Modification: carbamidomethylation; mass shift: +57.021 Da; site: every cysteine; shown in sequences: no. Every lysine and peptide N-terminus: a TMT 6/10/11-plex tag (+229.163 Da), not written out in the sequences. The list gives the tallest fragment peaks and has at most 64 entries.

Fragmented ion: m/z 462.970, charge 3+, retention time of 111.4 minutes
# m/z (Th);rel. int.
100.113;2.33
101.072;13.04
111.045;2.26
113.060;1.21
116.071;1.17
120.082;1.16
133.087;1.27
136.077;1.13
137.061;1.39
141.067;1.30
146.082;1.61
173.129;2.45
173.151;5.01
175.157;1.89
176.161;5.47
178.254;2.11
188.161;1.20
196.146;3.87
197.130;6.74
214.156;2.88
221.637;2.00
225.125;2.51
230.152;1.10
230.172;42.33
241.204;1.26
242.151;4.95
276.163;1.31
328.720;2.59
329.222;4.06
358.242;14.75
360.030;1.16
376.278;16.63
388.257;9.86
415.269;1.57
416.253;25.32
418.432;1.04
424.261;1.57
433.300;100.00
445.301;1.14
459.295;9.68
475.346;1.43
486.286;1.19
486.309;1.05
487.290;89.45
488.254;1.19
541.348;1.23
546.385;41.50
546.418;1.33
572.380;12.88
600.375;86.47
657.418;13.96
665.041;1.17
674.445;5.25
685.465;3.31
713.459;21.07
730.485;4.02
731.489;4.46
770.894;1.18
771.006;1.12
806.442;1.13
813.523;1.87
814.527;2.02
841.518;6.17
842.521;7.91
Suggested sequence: WALLQLGK (confidence 0.99)
Theoretical neutral mass: 1385.8801 Da; Cleavages seen: 7 of 7; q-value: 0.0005; Order taken from the database: none
Matched peaks:
mz,ion
101.072,imm Q
214.156,internal LQ-CO
230.172,tag ion
242.151,internal LQ
376.278,y1
388.257,a1
416.253,b1
433.300,y2
459.295,a2
487.290,b2
546.385,y3
572.380,a3
600.375,b3
657.418,y4-NH3
674.445,y4
685.465,a4
713.459,b4
813.523,a5
841.518,b5

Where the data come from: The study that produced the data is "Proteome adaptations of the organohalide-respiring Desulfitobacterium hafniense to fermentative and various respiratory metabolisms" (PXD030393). The sample material stems from Desulfitobacterium hafniense DCB-2. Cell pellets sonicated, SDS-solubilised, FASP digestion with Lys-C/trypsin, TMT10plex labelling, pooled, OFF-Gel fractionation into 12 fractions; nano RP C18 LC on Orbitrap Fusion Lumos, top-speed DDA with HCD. Sample details: strain: DCB-2; material: cells; extract: OFF-Gel peptide fraction; fraction: 12. Proteolytic enzyme: trypsin. Instrument: Orbitrap Fusion Lumos (fragmentation by HCD).